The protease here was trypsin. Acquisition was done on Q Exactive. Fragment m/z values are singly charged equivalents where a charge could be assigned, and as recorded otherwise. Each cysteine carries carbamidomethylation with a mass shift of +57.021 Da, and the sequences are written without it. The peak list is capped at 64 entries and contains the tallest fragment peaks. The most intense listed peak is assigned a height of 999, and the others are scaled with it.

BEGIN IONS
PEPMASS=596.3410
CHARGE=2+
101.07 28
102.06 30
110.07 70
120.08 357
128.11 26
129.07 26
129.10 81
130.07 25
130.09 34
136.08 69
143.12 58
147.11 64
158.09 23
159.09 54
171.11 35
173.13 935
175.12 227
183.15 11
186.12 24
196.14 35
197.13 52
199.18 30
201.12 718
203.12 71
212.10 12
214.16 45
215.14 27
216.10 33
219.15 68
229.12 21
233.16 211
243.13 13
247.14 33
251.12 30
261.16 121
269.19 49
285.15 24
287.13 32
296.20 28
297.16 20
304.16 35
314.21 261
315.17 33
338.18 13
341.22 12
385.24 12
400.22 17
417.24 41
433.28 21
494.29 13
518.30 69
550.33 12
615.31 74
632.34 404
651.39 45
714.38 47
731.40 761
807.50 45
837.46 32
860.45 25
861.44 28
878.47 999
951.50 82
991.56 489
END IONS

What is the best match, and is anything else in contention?
SLLFVNTLER [99%]

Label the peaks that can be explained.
[(102.06, "immonium E"), (120.08, "immonium F"), (158.09, "y1-NH3"), (173.13, "a2"), (175.12, "y1"), (197.13, "TL-H2O internal"), (201.12, "b2"), (215.14, "TL internal"), (216.10, "NT internal"), (219.15, "FV-CO internal"), (233.16, "LF-CO internal"), (243.13, "LE internal"), (247.14, "FV internal"), (261.16, "LF internal"), (287.13, "y2-NH3"), (296.20, "b3-H2O"), (297.16, "VNT-H2O internal"), (304.16, "y2"), (314.21, "b3"), (315.17, "VNT internal"), (400.22, "y3-NH3"), (417.24, "y3"), (518.30, "y4"), (615.31, "y5-NH3"), (632.34, "y5"), (714.38, "y6-NH3"), (731.40, "y6"), (861.44, "y7-NH3"), (878.47, "y7"), (991.56, "y8")]

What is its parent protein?
Probable ATP-dependent RNA helicase DDX56 (DDX56, Q9NY93), residues 261 to 270.

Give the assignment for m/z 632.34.
Peak at m/z 632.34, assigned y5: the last 5 residues (NTLER), charge 1+.

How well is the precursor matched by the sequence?
The computed m/z is 596.3402; the error is therefore +1.3 ppm.